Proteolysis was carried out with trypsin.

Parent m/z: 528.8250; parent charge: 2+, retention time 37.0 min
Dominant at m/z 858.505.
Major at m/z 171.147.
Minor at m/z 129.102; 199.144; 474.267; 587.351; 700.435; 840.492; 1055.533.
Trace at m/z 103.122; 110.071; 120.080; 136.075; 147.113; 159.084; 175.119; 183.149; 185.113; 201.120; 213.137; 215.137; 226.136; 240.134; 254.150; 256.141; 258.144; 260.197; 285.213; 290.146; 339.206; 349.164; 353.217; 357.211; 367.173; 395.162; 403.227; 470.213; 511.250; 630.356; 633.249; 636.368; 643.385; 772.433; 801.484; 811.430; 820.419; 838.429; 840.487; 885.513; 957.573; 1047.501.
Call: VVGTIIALDR
Chance of being right: 0.99
Formula: C47H85N13O14
Error: +1.5 ppm
Share of listed intensity explained: 67%
Backbone bonds with an ion: 9 of 9
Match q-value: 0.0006
Measured neutral mass: 1055.635 Da
Residues the ladder does not order: none
Assignments:
858.505  y8
171.147  a2
587.351  y5
199.144  b2
700.435  y6
474.267  y4
840.492  y8-H2O
175.119  y1
957.573  y9
801.484  y7
240.134  internal-VGT-H2O
339.206  b4-H2O
215.137  internal-TI
403.227  y3
357.211  b4
290.146  y2
258.144  internal-VGT